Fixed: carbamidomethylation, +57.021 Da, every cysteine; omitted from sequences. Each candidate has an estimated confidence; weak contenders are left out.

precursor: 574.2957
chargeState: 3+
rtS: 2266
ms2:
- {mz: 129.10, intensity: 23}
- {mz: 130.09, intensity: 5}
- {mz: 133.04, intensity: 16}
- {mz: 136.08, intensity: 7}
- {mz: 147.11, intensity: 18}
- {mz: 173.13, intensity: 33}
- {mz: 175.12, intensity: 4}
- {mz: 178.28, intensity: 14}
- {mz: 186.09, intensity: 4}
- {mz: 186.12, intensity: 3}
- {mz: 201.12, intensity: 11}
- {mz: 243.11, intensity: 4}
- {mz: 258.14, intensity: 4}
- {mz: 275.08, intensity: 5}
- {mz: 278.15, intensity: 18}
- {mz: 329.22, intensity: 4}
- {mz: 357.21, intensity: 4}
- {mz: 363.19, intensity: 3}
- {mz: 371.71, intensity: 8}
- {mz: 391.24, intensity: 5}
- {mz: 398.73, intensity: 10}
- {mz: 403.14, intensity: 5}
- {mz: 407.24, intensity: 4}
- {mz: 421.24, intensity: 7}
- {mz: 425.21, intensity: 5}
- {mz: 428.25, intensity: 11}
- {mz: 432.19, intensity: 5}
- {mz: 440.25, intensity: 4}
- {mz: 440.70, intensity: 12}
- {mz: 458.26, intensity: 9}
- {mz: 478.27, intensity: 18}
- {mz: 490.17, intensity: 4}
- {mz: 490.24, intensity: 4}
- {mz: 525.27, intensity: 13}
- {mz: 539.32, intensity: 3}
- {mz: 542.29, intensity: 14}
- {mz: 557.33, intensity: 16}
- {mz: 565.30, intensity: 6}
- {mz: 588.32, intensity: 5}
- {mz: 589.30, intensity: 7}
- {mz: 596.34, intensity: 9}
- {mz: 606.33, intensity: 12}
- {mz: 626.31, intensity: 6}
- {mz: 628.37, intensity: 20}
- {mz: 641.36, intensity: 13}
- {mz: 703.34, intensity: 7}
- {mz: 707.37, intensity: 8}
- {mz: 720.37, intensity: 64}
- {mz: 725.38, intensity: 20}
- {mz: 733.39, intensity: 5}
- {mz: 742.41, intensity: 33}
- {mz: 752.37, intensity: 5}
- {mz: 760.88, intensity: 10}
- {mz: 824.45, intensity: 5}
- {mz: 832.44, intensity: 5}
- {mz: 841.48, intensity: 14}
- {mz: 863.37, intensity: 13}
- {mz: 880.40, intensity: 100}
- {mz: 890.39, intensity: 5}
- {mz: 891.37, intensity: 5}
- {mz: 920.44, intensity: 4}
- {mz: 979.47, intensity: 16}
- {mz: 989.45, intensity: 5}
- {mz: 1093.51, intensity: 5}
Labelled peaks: 147.11 [y1 +K] | 278.15 [y2 +M] | 391.24 [y3 +L] | 478.27 [y4 +S] | 606.33 [y5 +Q] | 720.37 [y6 +N] | 880.40 [y7 +C] | 440.70 [y7^2] | 979.47 [y8 +V] | 490.24 [y8^2] | 1093.51 [y9 +N] | 760.88 [y13^2] | 201.12 [b2 +SI] | 329.22 [b3 +K] | 458.26 [b4 +E] | 557.33 [b5 +V] | 628.37 [b6 +A] | 742.41 [b7 +N] | 371.71 [b7^2] | 841.48 [b8 +V] | 421.24 [b8^2] | 129.10 [y1-H2O] | 130.09 [y1-NH3] | 588.32 [y5-H2O] | 589.30 [y5-NH3] | 703.34 [y6-NH3] | 863.37 [y7-NH3] | 432.19 [y7-NH3^2] | 752.37 [y13-NH3^2] | 440.25 [b4-H2O] | 539.32 [b5-H2O] | 725.38 [b7-NH3] | 363.19 [b7-NH3^2] | 824.45 [b8-NH3] | 173.13 [a2] | 186.09 [int AN] | 243.11 [int NQ] | 258.14 [int KE] | 275.08 [int CN] | 357.21 [int KEV] | 403.14 [int CNQ] | 428.25 [int KEVA] | 490.17 [int CNQS] | 133.04 [immonium C(cam)]
Sequence: SIKEVANVCNQSLMK
Est. probability: 0.99
Could also be: none
Modified residues: only the fixed ones
Formula: C71H125N21O24S2
Mass error: +0.3 ppm
Share of listed intensity explained: 81%
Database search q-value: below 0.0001
Protein match: Protein VAC14 homolog (VAC14, Q08AM6)
Location: 316-330
Taxon: Homo sapiens
Stretches of unproven order: S1-I2

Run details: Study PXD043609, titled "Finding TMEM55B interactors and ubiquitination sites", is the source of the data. The origin of the sample is Homo sapiens. Sample conditions: strain: U2OS; material: cells; genotype: overexpression of TMEM55B-GFP; extract: GFP immunoprecipitation, gel bands. The sample was digested using trypsin. Data were collected with HCD fragmentation on Orbitrap Fusion Lumos.